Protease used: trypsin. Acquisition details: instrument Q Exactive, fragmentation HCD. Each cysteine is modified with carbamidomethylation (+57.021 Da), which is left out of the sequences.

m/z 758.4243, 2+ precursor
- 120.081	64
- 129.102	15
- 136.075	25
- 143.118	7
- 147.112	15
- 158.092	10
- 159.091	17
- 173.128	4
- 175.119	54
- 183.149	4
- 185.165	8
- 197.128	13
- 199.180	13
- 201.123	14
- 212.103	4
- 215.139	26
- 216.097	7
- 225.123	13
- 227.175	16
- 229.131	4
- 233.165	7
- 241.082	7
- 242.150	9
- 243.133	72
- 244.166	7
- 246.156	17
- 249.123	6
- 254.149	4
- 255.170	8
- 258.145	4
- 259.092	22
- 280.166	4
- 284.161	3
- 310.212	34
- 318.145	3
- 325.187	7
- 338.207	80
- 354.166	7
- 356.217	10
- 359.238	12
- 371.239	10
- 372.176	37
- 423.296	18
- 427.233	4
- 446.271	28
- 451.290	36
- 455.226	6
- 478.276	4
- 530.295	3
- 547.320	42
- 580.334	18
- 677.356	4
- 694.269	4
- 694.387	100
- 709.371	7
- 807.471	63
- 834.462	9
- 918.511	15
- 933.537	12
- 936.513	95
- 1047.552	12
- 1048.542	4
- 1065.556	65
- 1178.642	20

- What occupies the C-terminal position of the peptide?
  Arginine (R)

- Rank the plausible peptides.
  1) [Gln->pyro-Glu]-QLILEEIFTSLAR 99%

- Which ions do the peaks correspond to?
  175.119 → y1 +R
246.156 → y2 +A
359.238 → y3 +L
446.271 → y4 +S
547.320 → y5 +T
694.387 → y6 +F
807.471 → y7 +I
936.513 → y8 +E
1065.556 → y9 +E
1178.642 → y10 +L
225.123 → b2 +[Gln->pyro-Glu]-QL
338.207 → b3 +I
451.290 → b4 +L
580.334 → b5 +E
709.371 → b6 +E
158.092 → y1-NH3
229.131 → y2-NH3
530.295 → y5-NH3
677.356 → y6-NH3
918.511 → y8-H2O
1047.552 → y9-H2O
197.128 → a2
310.212 → a3
423.296 → a4
173.128 → int. SL-CO
199.180 → int. LI-CO
201.123 → int. SL
215.139 → int. LE-CO
227.175 → int. LI
241.082 → int. EE-H2O
243.133 → int. LE
249.123 → int. FT
259.092 → int. EE
354.166 → int. LEE-H2O
356.217 → int. ILE
372.176 → int. LEE
120.081 → imm. F

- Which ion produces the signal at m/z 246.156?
  The ion y2 accounts for m/z 246.156: the last 2 residues (AR), charge 1+.

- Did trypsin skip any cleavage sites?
  None.